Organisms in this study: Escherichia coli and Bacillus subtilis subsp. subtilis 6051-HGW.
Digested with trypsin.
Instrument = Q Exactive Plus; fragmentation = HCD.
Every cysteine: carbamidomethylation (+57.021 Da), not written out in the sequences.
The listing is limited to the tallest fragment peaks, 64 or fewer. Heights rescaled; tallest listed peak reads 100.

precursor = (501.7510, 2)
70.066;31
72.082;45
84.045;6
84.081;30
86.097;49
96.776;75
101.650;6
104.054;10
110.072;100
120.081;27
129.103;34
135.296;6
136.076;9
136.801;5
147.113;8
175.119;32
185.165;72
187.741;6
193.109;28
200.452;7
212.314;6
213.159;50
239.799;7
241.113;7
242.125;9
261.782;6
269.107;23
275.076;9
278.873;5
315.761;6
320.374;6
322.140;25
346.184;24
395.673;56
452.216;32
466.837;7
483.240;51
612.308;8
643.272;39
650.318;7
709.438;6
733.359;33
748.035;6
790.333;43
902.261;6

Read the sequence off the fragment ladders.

The neutral mass is 1001.487 Da for the 2+ precursor at m/z 501.7510.

y fragments, read from the C-terminus, starting with one water and one proton (19.018):
y1 175.119: +156.101 = R
y 346.184: +171.065 = possibly G + N (order not shown)
y 483.240: +137.056 = H
y 643.272: +160.032 = C(+57.02)
From the last y ion to the intact peptide (MH+): 359.22 = a stretch of undetermined residues

These singly charged ions give only part of the sequence: {359.22}CH{171.065}R.

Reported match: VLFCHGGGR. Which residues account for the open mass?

359.22: VLF, 359.221 by calculation
171.065: GGG, 171.064 by calculation
Peptide mass: 1001.487 Da (calculated).

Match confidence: 0.99
Assigned peaks: {"175.119": "y1", "346.184": "y4", "483.240": "y5", "242.125": "y5²⁺", "643.272": "y6", "322.140": "y6²⁺", "395.673": "y7²⁺", "452.216": "y8²⁺", "213.159": "b2", "185.165": "a2", "72.082": "immonium V", "86.097": "immonium L/I", "110.072": "immonium H", "120.081": "immonium F"}